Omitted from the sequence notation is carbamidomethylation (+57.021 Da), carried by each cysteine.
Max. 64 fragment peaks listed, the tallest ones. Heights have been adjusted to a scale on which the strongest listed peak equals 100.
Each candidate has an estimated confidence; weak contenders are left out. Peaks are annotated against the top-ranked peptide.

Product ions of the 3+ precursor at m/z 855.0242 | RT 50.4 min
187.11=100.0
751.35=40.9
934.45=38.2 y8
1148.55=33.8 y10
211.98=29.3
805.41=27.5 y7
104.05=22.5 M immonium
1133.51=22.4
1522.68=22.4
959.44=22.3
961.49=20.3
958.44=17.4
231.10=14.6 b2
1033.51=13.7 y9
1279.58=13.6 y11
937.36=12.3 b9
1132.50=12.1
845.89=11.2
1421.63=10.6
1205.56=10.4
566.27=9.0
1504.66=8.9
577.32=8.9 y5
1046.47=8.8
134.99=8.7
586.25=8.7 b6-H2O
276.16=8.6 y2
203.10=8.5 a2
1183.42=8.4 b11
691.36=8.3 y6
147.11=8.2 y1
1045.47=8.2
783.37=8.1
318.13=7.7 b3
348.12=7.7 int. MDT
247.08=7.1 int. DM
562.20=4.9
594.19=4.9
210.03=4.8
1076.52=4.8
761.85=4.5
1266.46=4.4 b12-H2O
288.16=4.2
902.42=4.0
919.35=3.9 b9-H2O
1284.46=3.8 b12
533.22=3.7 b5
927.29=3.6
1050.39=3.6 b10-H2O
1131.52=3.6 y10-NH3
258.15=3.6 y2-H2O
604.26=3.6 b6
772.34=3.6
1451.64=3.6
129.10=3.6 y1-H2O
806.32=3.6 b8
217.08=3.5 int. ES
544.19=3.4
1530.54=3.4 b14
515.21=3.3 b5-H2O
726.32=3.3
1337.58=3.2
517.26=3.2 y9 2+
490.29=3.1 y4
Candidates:
- TESSQASDMMDTMDVENNSTLEK: almost certain
Modifications: none
Molecular formula: C99H163N27O46S3
Precursor error: +3.9 ppm
Explained intensity: 42%
Backbone bonds with an ion: 17 of 22
From protein: Nuclear autoantigen Sp-100 (SP100, P23497)
Protein positions: 506-528
Organism: Homo sapiens
Residues the ladder does not order: T1-E2, S4-Q5, S7-D8, M10-D11, T20-L21

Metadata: The sample was taken from Homo sapiens. Sample details: strain: U2OS; material: cells; method: Q Exactive HF; fraction: F1. The protease used was trypsin. Peptide fragmentation: HCD.